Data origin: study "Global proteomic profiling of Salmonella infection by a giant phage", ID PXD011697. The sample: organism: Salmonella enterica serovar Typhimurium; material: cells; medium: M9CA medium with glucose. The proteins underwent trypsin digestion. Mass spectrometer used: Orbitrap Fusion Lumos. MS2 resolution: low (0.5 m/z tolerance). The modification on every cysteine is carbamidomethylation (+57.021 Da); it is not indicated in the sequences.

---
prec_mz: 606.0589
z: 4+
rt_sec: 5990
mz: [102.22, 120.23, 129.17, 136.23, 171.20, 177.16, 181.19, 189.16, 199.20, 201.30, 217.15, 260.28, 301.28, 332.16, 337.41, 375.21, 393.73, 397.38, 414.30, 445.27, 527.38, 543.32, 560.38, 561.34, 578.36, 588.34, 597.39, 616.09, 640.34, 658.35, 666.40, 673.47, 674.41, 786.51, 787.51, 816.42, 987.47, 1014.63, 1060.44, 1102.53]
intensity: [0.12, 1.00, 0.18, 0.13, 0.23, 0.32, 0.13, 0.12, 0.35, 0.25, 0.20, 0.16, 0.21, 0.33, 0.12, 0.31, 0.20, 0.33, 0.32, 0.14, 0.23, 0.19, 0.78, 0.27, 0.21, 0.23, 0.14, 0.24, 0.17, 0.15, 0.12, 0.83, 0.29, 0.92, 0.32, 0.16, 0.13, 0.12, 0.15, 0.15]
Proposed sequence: ESGFDGKLEDLTDDILIYHLK
Posterior probability: 90%
Modifications: none
Formula: C109H169N25O37
Cleavages seen: 8 of 20
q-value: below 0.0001
Observed mass: 2420.206 Da
Order taken from the database: E1-S2, G3-L11, T12-D13, D14-I15, L20-K21
Peak assignments:
260.28 → y2
397.38 → y3
560.38 → y4
673.47 → y5
337.41 → y5^2
786.51 → y6
393.73 → y6^2
1014.63 → y8
616.09 → y10^2
217.15 → b2
129.17 → y1-H2O
543.32 → y4-NH3
816.42 → b8-H2O
189.16 → a2
199.20 → y3^2 or b2-H2O
120.23 → Imm-F
136.23 → Imm-Y
561.34 → y4 M+1
674.41 → y5 M+1
787.51 → y6 M+1